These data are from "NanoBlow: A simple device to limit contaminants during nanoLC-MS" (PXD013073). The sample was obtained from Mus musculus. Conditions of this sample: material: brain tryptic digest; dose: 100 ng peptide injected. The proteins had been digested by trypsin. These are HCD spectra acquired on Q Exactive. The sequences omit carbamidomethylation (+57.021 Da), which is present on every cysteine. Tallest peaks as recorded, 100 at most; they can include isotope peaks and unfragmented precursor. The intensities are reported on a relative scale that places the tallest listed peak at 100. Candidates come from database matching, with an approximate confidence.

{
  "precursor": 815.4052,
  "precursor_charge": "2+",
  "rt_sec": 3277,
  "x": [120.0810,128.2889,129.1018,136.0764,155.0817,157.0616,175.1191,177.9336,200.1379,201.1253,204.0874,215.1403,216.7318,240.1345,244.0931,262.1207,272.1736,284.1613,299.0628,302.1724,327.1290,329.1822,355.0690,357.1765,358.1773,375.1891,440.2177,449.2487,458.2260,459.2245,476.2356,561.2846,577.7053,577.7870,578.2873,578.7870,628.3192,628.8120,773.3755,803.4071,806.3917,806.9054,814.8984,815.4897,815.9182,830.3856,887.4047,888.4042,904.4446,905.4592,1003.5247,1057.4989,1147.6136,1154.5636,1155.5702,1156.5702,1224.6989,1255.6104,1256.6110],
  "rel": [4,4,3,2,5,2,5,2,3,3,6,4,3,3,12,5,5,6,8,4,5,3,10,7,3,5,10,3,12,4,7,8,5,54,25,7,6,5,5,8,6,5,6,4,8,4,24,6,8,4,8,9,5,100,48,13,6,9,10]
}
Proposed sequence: SSSLTPGLGGPDSMAPR
Confidence: 99%
Other possibilities: none close
Modifications: none
Elemental formula: C67H112N20O25S
Precursor error: +8.0 ppm
Share of listed intensity explained: 74%
Bonds covered: 9 of 16
From protein: Protein shisa-7 (Shisa7, Q8C3Q5)
Protein's organism: Mus musculus
Order not shown by the fragments: S1-L4, G7-L8, P11-D12, S13-A15
What each peak is: y12 = 1154.56 | y12++ = 577.79 | y12 isotope = 1155.57 | y12++ isotope = 578.29 | y9 = 887.40 | y12 2nd isotope = 1156.57 | b5-H2O = 458.23 | b3-H2O = 244.09 | y13 isotope = 1256.61 | y11 = 1057.50 | y13 = 1255.61 | y5 = 561.28 | b5 = 476.24 | b4-H2O = 357.18 | y12++ 2nd isotope = 578.79 | y9 isotope = 888.40 | internal SLT-H2O = 284.16 | prec-H2O++ = 806.39 | y13++ = 628.32 | b4 = 375.19 | internal GGPD = 327.13 | internal PG = 155.08 | y1 = 175.12 | y2 = 272.17 | y7 = 773.38 | internal LT = 215.14 | y8 = 830.39 | internal SLT = 302.17 | b4-H2O isotope = 358.18 | internal SL = 201.13 | b2-H2O = 157.06